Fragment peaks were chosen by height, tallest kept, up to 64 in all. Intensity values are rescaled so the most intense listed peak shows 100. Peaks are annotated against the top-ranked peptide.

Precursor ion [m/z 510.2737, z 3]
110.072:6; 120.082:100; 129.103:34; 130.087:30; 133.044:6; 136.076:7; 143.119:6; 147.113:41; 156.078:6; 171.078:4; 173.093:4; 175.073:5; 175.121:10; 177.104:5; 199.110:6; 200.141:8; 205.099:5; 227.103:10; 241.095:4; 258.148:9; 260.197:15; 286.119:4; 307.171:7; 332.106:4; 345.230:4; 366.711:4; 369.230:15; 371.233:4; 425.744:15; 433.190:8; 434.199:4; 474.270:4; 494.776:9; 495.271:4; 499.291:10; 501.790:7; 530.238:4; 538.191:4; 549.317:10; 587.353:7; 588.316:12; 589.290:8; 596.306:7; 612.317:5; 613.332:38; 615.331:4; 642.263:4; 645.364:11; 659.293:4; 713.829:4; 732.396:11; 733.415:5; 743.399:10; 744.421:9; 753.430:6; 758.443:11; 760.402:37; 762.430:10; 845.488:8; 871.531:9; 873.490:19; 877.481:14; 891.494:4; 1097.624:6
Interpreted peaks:
  120.082 F immonium
  129.103 y(1)-H2O
  130.087 y(1)-NH3
  147.113 y(1)
  258.148 b(2)
  307.171 b(5)^2+
  371.233 b(3)
  499.291 b(4)
  596.306 b(5)-NH3
  613.332 b(5)
  760.402 b(6)
  873.490 b(7)
Likeliest peptide: KELQNFLSM[Oxidation]FQK
Assignment confidence: 90%
Calculated monoisotopic mass: 1527.7756 Da | Precursor mass error: +15.5 ppm | Intensity explained: 48% | Backbone bonds with an ion: 7 of 11 | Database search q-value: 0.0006 | Protein match: WASH complex subunit 5 (WASHC5, Q12768) | Observed mass: 1527.799 Da | Specificity: one end was not made by the enzyme

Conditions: The biological material was derived from Homo sapiens. Conditions of this sample: material: kidney biopsy, formalin-fixed paraffin-embedded; clinical group: focal segmental glomerulosclerosis (children). For digestion, trypsin was used. The instrument was Q Exactive HF, and the fragmentation method was HCD.